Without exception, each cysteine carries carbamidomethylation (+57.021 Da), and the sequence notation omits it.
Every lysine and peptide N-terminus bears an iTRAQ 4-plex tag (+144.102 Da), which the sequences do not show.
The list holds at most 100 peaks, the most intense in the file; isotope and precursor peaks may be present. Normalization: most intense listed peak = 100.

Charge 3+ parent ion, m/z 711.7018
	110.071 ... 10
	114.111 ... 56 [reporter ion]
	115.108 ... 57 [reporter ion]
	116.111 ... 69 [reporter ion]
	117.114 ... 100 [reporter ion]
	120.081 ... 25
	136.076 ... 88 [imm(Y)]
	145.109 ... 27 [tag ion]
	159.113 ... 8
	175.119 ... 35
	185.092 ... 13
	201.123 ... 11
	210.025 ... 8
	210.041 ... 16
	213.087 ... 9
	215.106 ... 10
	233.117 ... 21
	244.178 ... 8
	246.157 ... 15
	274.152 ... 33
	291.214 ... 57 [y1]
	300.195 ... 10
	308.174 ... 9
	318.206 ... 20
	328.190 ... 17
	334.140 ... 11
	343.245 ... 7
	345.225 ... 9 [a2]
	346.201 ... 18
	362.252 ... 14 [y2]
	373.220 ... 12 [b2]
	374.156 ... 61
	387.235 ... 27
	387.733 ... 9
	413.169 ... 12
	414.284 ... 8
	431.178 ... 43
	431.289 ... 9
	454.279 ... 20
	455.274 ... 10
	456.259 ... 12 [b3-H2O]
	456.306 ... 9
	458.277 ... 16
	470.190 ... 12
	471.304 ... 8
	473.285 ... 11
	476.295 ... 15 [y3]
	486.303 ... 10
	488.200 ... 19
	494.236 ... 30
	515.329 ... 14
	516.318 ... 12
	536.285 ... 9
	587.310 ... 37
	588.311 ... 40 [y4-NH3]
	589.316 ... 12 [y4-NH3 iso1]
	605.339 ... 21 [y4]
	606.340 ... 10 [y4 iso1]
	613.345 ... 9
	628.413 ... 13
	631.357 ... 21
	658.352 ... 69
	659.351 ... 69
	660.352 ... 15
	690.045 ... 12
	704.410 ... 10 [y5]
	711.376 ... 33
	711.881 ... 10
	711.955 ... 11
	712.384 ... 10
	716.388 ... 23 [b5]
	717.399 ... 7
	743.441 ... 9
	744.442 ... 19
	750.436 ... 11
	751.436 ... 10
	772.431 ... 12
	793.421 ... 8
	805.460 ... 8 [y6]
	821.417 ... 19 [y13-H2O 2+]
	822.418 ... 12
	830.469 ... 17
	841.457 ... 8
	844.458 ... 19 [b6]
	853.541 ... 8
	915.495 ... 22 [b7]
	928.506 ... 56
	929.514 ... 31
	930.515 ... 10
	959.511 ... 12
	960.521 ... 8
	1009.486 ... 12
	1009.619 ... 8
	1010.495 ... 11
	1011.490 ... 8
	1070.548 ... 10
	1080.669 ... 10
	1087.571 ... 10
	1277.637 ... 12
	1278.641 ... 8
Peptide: DLTLEQAYSYTVENAK
ID confidence: very high
Modified residues: only the fixed ones
Molecular formula: C89[13C]6H149N21[15N]2O32
Monoisotopic mass: 2132.0881 Da
Precursor error: -2.1 ppm
Intensity explained: 35%
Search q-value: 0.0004
From protein: Tryptophan--tRNA ligase, cytoplasmic (Wars1, P32921)
Organism: Mus musculus

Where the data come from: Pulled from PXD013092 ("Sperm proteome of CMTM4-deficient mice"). The sample was taken from Mus musculus. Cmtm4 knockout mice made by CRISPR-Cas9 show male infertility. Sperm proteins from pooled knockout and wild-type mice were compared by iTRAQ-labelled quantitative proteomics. Sample conditions: material: sperm; itraq mix: Cmtm4 knockout and wild type. Digestion was done with trypsin. What were the spectra measured on? Q Exactive.